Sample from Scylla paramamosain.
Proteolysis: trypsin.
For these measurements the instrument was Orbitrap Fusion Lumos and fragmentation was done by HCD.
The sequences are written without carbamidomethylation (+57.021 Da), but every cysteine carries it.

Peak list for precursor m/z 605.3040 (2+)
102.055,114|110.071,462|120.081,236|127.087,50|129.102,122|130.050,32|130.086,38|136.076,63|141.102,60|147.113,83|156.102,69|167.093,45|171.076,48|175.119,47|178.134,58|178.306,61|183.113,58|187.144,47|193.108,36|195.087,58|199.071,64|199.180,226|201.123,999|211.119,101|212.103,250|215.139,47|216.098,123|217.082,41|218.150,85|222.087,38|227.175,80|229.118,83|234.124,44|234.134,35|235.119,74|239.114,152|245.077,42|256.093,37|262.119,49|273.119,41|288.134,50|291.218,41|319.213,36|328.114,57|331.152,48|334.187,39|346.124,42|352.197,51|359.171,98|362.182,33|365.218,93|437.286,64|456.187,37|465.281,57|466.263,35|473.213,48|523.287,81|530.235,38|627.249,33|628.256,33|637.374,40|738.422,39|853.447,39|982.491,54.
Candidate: DIEDTLGTFAK
Confidence: very high
Modified residues: none
Elemental formula: C53H84N12O20
Monoisotopic mass: 1208.5925 Da
Precursor error: +0.8 ppm
Intensity explained: 37%
Cleavages seen: 6 of 10
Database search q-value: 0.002
Protein's organism: Scylla paramamosain
Observed mass: 1208.593 Da
Residues whose order the peaks leave open: D1-I2, E3-L6
Fragment annotation:
201.123  a2
120.081  imm F
129.102  y1-H2O
102.055  imm E
365.218  y3
218.150  y2
229.118  b2
147.113  y1
523.287  y5
328.114  int EDT-H2O
346.124  int EDT
130.086  y1-NH3
466.263  y4